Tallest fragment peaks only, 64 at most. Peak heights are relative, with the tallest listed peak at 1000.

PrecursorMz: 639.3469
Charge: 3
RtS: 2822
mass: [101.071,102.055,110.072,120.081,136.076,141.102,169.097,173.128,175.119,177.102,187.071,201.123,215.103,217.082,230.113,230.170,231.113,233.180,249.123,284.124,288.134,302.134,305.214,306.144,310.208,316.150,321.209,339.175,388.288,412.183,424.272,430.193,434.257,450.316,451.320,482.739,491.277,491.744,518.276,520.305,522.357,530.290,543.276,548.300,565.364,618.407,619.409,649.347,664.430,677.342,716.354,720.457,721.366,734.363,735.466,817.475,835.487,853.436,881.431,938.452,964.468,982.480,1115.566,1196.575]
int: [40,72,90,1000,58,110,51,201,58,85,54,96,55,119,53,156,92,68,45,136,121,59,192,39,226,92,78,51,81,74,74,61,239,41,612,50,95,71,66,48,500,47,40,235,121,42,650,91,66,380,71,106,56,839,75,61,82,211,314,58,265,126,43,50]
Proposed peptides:
1) (+304.21)-EGGEGFTVDTPAK(+304.21) | 99%
Mods: a TMTpro tag on the N-terminus and a TMTpro tag on K13
Molecular formula: C72[13C]14H136N16[15N]4O28
Matched intensity: 80%
Bonds covered: 12 of 12
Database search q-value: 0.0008
From protein: Biorientation of chromosomes in cell division protein 1-like 1 (BOD1L1, Q8NFC6)
Position in protein: 1345-1357
Peak labels: imm(F) 120.081 | b5 734.363 | y3 619.409 | y1 451.320 | y2 522.357 | b4 677.342 | b6 881.431 | b7-H2O 964.468 | b1 434.257 | b3 548.300 | y3 2+ 310.208 | a6 853.436 | internal TV-CO 173.128 | intact tag 305.214 | b7 982.480 | internal GFT-H2O 288.134 | internal DT 217.082 | internal PA-CO 141.102 | y4 720.457 | internal TV 201.123 | b2 491.277 | internal TVD 316.150 | internal FT-H2O 231.113 | a4 649.347 | y5 835.487 | imm(E) 102.055 | b5-H2O 716.354 | y5-H2O 817.475 | internal VD 215.103 | internal GE 187.071 | internal PA 169.097 | b9 1196.575 | a3 520.305 | b3-H2O 530.290 | internal FT 249.123 | internal GFT 306.144

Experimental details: Biological source: Homo sapiens. Protein cleavage by trypsin. The peptide ions were fragmented by HCD; the mass spectrometer was Q Exactive.